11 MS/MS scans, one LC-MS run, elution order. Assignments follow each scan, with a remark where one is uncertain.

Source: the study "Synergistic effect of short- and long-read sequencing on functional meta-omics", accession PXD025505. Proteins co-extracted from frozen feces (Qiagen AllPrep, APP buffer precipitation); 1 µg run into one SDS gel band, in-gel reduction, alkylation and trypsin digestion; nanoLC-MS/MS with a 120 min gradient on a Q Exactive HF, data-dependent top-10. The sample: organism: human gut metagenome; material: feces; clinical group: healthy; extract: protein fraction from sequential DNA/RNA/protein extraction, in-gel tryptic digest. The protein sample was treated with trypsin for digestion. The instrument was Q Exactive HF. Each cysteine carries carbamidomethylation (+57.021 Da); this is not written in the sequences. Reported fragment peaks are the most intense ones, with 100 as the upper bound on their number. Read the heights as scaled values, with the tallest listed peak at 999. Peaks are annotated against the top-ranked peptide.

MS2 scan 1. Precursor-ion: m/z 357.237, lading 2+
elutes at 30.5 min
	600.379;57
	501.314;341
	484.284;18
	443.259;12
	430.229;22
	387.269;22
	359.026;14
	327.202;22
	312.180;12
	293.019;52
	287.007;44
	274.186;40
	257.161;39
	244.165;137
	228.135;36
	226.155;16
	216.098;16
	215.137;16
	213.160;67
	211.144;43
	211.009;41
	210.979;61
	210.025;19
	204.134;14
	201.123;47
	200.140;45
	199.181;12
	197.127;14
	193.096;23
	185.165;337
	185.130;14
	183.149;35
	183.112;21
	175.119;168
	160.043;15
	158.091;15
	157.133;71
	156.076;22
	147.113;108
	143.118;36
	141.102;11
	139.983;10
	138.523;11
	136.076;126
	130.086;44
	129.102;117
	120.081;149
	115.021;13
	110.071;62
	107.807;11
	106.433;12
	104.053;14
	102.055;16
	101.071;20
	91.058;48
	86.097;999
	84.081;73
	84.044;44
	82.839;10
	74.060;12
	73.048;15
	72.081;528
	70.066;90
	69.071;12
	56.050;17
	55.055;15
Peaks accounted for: none made
Candidate: unknown

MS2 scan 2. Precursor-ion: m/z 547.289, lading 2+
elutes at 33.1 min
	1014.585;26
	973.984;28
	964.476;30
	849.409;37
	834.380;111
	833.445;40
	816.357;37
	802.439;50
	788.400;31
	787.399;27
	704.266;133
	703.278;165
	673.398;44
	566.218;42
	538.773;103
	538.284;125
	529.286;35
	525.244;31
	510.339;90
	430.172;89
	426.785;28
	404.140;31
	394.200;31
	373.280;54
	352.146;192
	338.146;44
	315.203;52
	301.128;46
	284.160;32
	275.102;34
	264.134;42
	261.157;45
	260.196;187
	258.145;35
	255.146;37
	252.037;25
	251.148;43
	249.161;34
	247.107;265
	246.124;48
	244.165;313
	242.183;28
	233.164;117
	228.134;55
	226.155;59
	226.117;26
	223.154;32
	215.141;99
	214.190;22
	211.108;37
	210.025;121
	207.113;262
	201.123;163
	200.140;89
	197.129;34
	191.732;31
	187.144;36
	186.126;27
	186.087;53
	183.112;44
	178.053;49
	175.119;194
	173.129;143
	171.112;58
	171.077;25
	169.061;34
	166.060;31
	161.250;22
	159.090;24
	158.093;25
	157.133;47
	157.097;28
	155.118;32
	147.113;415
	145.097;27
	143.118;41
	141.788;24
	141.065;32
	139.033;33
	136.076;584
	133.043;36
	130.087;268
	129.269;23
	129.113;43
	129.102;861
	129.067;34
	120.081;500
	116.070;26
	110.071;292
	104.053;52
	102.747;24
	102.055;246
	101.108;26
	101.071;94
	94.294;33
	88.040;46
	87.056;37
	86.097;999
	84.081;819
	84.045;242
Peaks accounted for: y1 +K 147.11 | y2 +L 260.20 | y3 +I 373.28 | y4 +H 510.34 | y5 +Y 673.40 | y6 +E 802.44 | b6 834.38 | y1-18 129.10 | y1-17 130.09 | y2-18 242.18 | b2-17 275.10 | b3-17 404.14 | b4-18 566.22 | b5-18 703.28 | b5-17 704.27 | b5-18^2 352.15 | b6-18 816.36 | a1 101.07 | a2 264.13 | precursor-18^2 538.28 | precursor-17^2 538.77 | int. EYH 430.17 | imm E-18 84.05 | imm K-17 84.08 | imm L/I 86.10 | imm K 101.11 | imm E 102.06 | imm H 110.07 | imm Y 136.08
Candidate: QYEYHILK (0.95)
Molecular formula: C52H76N12O14 | Matched intensity: 59%

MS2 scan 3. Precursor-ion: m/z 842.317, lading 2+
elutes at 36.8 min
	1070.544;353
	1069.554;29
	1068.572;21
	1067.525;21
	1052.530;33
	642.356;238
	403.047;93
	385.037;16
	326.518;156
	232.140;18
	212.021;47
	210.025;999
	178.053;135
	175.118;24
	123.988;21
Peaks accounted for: none made
Candidate: none found

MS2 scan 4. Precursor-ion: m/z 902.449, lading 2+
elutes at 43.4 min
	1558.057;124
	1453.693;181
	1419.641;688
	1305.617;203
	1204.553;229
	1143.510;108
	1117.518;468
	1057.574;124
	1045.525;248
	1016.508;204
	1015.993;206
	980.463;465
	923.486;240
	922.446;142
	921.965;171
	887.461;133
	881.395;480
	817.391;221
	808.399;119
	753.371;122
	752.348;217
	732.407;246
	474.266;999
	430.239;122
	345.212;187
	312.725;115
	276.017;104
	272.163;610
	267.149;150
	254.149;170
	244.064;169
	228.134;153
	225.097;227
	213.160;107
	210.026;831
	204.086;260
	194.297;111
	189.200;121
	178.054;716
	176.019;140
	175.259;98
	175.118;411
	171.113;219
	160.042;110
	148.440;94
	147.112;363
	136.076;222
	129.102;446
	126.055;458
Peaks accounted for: y1 +R 175.12 | y4 +TPT 474.27 | y6 +YD 752.35 | y7 +E 881.40 | y8 +V 980.46 | y9 +H 1117.52 | y10 +S 1204.55 | y11 +T 1305.62 | y12 +N 1419.64 | y14^2 +TI 817.39 | b2 +GI 171.11 | b3 +T 272.16 | b9 923.49 | y14-18^2 808.40 | b3-18 254.15 | int. SH 225.10 | int. IN 228.13 | imm Y 136.08
Candidate: GITINTSHVEYDTPTR (0.99)
Molecular formula: C77H122N22O28 | Matched intensity: 49%

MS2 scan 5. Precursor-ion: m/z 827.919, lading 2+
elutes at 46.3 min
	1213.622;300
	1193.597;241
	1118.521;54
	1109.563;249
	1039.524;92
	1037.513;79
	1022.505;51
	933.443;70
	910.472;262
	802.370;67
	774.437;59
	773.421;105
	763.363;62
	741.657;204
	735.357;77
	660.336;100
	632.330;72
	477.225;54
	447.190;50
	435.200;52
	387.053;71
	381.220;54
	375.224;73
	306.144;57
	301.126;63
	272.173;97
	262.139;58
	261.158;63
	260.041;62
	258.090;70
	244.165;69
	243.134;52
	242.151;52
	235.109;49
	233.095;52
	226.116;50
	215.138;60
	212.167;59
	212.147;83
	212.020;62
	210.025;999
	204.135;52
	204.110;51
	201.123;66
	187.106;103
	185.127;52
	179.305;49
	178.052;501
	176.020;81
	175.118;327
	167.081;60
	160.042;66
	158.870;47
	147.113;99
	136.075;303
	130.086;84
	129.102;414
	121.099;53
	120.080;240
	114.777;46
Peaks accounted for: y1 +R 175.12 | y6 660.34 | y7 +I 773.42 | y8 +H 910.47 | y10 +AQ 1109.56 | b2 +SV 187.11 | b4 +ME 447.19
Candidate: SVMEVAQHIGNNTVR (0.90)
Molecular formula: C68H115N23O23S | Matched intensity: 16%

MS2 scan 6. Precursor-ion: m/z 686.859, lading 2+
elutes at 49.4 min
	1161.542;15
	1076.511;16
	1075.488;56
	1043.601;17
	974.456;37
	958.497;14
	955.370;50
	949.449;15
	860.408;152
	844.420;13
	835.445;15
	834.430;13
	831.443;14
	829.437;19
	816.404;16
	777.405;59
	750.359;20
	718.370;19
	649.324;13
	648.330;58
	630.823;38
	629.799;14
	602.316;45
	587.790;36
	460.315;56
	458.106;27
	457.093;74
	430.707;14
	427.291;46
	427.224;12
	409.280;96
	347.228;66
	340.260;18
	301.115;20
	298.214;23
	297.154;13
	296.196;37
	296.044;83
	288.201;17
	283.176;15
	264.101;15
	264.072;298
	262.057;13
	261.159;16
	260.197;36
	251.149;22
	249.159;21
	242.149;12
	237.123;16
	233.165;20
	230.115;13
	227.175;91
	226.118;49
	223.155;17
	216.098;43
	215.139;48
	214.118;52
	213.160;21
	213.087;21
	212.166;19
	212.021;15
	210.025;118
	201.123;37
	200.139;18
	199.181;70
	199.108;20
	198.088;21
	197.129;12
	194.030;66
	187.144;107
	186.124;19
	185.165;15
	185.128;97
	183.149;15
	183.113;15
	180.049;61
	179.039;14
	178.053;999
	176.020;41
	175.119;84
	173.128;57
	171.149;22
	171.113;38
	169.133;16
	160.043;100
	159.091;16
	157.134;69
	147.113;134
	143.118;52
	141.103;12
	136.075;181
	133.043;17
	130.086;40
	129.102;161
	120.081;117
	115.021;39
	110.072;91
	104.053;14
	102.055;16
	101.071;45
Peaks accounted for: y1 +R 175.12 | y6 648.33 | y8 +PD 860.41 | y8^2 430.71 | y9 +N 974.46 | y10 +T 1075.49 | b2 +AL 185.13 | b3 +L 298.21 | a2 157.13
Candidate: ALLTNPDGSLTDR (0.70)

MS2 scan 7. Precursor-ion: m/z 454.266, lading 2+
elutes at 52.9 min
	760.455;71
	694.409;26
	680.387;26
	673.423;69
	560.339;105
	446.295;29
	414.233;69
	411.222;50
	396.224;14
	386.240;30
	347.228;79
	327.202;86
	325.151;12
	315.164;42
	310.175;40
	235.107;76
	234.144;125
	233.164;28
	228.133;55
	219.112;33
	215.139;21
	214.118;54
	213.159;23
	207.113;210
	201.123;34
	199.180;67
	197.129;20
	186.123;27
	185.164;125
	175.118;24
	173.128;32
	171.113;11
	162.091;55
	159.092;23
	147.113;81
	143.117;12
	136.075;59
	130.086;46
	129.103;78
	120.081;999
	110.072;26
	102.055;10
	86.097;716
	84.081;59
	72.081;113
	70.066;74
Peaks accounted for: y1 +K 147.11 | y2 +S 234.14 | y3 +I 347.23 | y4 +V 446.30 | y5 +N 560.34 | y6 +I 673.42 | y7 +S 760.46 | b2 +FS 235.11 | y1-18 129.10 | y1-17 130.09 | y4-17^2 215.14 | a2 207.11 | int. SI-28 173.13 | int. VI-28 185.16 | int. NV-28 186.12 | int. SI 201.12 | int. VI 213.16 | int. NV 214.12 | int. IN 228.13 | int. SIN 315.16 | int. INV 327.20 | int. SINV 414.23 | imm V 72.08 | imm K-17 84.08 | imm L/I 86.10 | imm F 120.08
Candidate: FSINVISK (0.99)
Molecular formula: C42H70N10O12 | Matched intensity: 84%

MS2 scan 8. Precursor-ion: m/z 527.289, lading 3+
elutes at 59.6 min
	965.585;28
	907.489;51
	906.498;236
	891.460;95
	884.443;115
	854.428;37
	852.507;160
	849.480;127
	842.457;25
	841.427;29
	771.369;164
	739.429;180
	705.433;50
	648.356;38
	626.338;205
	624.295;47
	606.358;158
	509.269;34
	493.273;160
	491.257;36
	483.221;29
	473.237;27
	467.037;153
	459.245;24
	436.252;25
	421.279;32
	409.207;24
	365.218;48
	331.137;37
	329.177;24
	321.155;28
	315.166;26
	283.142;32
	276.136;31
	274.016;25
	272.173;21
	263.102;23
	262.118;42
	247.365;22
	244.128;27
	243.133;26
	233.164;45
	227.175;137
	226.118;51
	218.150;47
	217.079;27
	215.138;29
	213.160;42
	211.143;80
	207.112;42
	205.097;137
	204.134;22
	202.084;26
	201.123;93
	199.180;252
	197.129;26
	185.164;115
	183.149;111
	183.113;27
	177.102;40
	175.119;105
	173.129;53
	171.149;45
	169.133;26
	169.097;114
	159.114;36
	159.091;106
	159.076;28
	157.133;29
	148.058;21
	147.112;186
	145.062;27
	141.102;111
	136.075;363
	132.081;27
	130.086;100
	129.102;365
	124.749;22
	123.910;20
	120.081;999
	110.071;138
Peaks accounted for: none made
Candidate: unknown

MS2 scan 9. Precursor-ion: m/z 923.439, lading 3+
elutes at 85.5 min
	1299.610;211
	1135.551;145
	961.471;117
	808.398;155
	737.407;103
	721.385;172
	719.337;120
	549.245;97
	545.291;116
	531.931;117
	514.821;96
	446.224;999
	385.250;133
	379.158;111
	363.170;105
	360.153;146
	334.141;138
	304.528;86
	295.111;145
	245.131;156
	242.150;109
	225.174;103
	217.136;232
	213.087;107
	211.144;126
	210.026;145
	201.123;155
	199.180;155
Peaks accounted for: none made
Candidate: not identified

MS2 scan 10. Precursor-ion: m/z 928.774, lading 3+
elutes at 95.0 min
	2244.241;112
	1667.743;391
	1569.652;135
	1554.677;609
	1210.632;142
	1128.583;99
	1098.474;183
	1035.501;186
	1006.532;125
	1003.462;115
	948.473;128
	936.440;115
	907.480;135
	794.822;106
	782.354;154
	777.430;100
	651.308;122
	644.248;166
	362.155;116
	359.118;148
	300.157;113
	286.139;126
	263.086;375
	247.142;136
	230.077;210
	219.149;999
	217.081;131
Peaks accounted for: none made
Candidate: no confident match

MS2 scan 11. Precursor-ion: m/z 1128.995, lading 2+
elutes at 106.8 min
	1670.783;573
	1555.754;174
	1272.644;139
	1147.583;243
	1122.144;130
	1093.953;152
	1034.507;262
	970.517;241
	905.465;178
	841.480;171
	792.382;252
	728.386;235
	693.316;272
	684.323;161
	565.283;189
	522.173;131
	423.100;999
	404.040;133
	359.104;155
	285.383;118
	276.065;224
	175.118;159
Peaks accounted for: none made
Candidate: none found